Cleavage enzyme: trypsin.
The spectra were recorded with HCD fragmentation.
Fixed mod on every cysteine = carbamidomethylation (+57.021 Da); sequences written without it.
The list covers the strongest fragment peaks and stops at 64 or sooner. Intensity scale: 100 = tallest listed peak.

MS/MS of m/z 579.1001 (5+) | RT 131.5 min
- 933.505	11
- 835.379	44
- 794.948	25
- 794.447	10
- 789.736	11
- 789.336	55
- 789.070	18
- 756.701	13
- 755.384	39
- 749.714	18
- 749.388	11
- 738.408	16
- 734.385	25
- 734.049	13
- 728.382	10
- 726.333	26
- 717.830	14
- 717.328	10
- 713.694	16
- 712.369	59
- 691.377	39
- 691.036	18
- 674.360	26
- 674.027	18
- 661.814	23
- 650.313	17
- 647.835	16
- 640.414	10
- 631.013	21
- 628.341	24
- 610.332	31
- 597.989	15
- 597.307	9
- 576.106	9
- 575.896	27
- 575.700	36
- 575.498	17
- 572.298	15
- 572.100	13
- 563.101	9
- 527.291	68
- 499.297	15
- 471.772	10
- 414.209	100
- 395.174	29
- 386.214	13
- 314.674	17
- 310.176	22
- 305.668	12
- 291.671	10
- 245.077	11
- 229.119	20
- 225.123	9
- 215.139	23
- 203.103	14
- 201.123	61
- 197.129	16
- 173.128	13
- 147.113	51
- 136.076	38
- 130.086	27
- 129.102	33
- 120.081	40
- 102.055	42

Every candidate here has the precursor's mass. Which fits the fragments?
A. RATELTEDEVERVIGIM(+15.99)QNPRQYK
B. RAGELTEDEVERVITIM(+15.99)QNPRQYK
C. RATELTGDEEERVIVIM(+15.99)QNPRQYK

RAGELTEDEVERVITIM(+15.99)QNPRQYK, listed as B. Looking at matched b and y ions, we get 5 for A, 14 for B and 5 for C.

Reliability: 99%
Explained peaks: 102.06 imm(E), 129.10 y1-H2O, 130.09 y1-NH3, 136.08 imm(Y), 147.11 y1, 197.13 int(LT-H2O), 201.12 int(EV-CO), 215.14 int(LT), 229.12 int(EV), 245.08 int(ED), 305.67 b6-H2O²⁺, 310.18 y2, 314.67 b6²⁺, 386.21 a4, 414.21 b4, 499.30 a5, 527.29 b5, 575.50 parent-H2O⁵⁺, 575.70 parent-NH3⁵⁺, 575.90 parent-NH3⁵⁺ isotope, 597.31 y9²⁺, 597.99 y14³⁺, 610.33 b6-H2O, 628.34 b6, 631.01 y15³⁺, 647.84 y10²⁺, 674.03 y16³⁺, 674.36 y5-NH3, 712.37 y17³⁺, 755.38 y18³⁺, 789.07 y19³⁺